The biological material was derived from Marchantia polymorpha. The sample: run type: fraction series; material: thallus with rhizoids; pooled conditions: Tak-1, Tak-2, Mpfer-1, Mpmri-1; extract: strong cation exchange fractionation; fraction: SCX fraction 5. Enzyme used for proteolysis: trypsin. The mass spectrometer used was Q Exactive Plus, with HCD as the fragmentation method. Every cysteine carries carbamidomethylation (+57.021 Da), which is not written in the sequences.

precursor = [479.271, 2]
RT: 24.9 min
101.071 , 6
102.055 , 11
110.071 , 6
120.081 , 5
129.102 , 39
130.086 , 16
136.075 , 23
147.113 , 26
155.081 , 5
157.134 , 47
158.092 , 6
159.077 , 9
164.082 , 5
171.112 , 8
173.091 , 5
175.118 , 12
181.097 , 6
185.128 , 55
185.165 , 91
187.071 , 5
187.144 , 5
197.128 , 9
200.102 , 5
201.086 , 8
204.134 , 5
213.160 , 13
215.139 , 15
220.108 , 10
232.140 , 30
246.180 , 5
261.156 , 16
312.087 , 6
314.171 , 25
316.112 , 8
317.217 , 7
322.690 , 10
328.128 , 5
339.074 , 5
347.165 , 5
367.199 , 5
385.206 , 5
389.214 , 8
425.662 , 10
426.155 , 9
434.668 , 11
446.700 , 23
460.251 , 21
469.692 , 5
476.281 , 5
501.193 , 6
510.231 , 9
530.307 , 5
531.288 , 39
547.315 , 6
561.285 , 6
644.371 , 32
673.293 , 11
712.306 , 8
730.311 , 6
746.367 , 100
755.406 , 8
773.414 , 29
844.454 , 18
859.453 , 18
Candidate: LAEIAAQNK (0.99)
Formula: C41H72N12O14
Calculated mass: 956.5291 Da
Explained intensity: 42%
Cleavages seen: 8 of 8
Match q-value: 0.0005
Organism: Marchantia polymorpha
Assignments:
147.113: y1
261.156: y2
389.214: y3
460.251: y4
531.288: y5
644.371: y6
322.690: y6++
773.414: y7
844.454: y8
185.128: b2
314.171: b3
129.102: y1-H2O
130.086: y1-NH3
755.406: y7-H2O
157.134: a2
385.206: internal AEIA
101.071: Q immonium
102.055: E immonium